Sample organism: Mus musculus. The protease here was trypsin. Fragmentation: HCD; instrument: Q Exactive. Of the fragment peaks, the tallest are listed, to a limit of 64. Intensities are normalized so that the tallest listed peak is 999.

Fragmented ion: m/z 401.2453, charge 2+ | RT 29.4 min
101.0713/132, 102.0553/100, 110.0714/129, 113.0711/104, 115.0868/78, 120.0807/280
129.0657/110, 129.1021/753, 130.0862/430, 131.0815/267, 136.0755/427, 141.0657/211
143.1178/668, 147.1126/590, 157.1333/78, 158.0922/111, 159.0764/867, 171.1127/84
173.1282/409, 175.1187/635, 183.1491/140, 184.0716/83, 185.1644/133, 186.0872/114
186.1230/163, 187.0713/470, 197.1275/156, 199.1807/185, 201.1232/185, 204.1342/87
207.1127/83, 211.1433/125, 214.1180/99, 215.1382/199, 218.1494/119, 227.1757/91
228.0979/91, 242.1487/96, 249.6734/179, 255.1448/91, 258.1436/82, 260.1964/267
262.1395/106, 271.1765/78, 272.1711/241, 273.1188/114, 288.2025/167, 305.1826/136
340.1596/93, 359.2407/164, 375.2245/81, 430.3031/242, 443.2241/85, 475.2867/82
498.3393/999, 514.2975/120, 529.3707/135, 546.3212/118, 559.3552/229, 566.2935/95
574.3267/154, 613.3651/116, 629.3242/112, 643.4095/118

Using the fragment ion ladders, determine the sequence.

Precursor (2+) at m/z 401.2453: neutral mass 800.476 Da.

Start at 19.018 (water plus a proton) and follow the y series from the C-terminus:
y1 147.1126: +128.0948 = K
y2 260.1964: +113.0838 = L/I
y4 430.3031: +170.1067 = perhaps A + V, or G + L/I (order unknown)
y5 529.3707: +99.0676 = V
y6 643.4095: +114.0388 = N
What is left from the last y ion to MH+: 158.07 = T with the terminal +57.02

b fragments, read from the N-terminus, starting with one proton (1.007):
b1 159.0764: +158.0691 = T with the terminal +57.02
b2 273.1188: +114.0424 = N

Result: [Carbamidomethyl]-TNV[170.1067]LK, incomplete where a mass is shown. Each L may be isoleucine.

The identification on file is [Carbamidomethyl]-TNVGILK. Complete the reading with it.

GI accounts for the 170.1067 gap (calc. 170.106).
Whole peptide: calculated 800.476 Da, measured 800.476.

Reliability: fairly high, 90%
Fragment assignments: y1 +K (147.1126) | y2 +L (260.1964) | y4 +GI (430.3031) | y5 +V (529.3707) | y6 +N (643.4095) | b1 +[Carbamidomethyl]-T (159.0764) | b2 +N (273.1188) | y1-H2O (129.1021) | y1-NH3 (130.0862) | a1 (131.0815)